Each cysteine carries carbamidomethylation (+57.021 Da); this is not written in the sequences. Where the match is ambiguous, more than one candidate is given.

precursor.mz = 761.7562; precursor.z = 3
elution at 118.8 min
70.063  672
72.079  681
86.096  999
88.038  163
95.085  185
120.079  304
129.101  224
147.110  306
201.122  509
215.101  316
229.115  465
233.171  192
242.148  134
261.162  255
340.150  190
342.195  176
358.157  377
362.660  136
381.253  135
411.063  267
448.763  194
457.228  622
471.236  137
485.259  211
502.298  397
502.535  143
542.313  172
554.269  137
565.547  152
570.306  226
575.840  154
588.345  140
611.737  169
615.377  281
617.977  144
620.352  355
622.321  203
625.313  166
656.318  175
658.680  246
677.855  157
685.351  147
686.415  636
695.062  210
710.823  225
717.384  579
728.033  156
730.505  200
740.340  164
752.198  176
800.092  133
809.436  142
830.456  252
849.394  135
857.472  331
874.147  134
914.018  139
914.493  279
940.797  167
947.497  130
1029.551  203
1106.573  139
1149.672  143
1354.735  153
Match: DLEVLFLVDPIDEVAIQNLK (confidence 0.99)
Formula: C105H171N23O33
Calculated monoisotopic mass: 2282.2410 Da
Precursor error: +2.5 ppm
Matched intensity: 64%
Bond coverage: 13 of 19
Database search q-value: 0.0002
Protein match: Heat shock protein 90 (L484_020019, W9SBQ7)
Position in protein: 579-598
Neutral mass: 2282.247 Da
Marked peaks: [(147.110, "y1"), (502.298, "y4"), (615.377, "y5"), (686.415, "y6"), (1029.551, "y9"), (620.352, "y11^2+"), (1354.735, "y12"), (677.855, "y12^2+"), (857.472, "y15^2+"), (914.018, "y16^2+"), (229.115, "b2"), (358.157, "b3"), (457.228, "b4"), (570.306, "b5"), (717.384, "b6"), (830.456, "b7"), (129.101, "y1-H2O"), (485.259, "y4-NH3"), (448.763, "y8-H2O^2+"), (340.150, "b3-H2O"), (88.038, "a1"), (201.122, "a2"), (542.313, "a5"), (215.101, "internal VD"), (242.148, "internal IQ"), (625.313, "internal PIDEVA"), (70.063, "immonium P"), (72.079, "immonium V"), (86.096, "immonium L/I"), (120.079, "immonium F")]

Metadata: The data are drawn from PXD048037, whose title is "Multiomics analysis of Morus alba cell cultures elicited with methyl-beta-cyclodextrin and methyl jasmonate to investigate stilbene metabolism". The sample was obtained from Morus alba. Recorded for this sample: material: suspension culture cells; extract: total protein, phenol extraction, tryptic digest; time: 72 h. The sample was digested using trypsin. Mass spectrometer 6550 iFunnel Q-TOF LC/MS, fragmentation CID.